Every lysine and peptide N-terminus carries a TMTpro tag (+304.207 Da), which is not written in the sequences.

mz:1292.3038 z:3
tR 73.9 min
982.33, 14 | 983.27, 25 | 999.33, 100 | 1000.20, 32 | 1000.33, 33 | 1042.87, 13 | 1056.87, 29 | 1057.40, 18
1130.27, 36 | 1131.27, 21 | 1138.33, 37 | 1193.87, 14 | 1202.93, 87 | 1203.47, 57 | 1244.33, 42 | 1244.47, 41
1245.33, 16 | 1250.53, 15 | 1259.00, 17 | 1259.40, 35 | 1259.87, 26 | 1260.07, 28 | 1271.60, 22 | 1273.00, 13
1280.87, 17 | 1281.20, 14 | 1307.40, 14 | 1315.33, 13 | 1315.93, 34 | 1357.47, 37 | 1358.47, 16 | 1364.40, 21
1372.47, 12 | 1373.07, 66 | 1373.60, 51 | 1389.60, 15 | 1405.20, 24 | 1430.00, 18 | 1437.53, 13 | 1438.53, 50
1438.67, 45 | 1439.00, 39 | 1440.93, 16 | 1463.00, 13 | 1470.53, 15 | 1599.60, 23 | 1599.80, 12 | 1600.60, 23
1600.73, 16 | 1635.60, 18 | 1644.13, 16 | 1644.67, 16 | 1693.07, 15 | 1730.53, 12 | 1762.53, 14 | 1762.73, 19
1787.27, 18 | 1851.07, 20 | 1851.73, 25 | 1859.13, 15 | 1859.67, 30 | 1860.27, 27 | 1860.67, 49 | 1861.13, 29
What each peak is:
y8+ 999.33
y9+ +M 1130.27
y10+ +N 1244.33
y11+ +L 1357.47
y12+ +I 1470.53
y13+ +E 1599.60
y14+ +Y 1762.73
y24++ 1644.13
y25++ +N(-nh3) 1693.07
b12++ 983.27
b13++ +F 1056.87
b14++ +Y 1138.33
b15++ +E 1202.93
b16++ +I 1259.40
b17++ +L 1315.93
b18++ +N 1373.07
b19++ +M 1438.53
b26++ 1851.07
b16-H2O++ 1250.53
y8+ isotope 1000.20
y9+ isotope 1131.27
y11+ isotope 1358.47
Interpretation: ADN(-nh3)NFNKEQQNAFYEILNMPNLNEEQR, probability 0.15; alternatively ADNNFNKEQQN(-nh3)AFYEILNMPNLNEEQR, probability 0.15; alternatively ADNN(-nh3)FNKEQQNAFYEILNMPNLNEEQR, probability 0.15; alternatively ADNNFN(-nh3)KEQQNAFYEILNMPNLNEEQR, probability 0.15
Too few site-determining ions to place the modification firmly.
Observed mass: 3873.890 Da

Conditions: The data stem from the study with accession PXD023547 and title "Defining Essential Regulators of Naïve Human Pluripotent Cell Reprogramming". Derived from Homo sapiens. The sample: material: pluripotent stem cell chromatin; extract: anti-PCGF3+5 chromatin immunoprecipitation (RIME). Proteins were subjected to digestion with trypsin. Spectra were recorded on Orbitrap Fusion Lumos using CID fragmentation. MS2 resolution: low (0.5 m/z tolerance).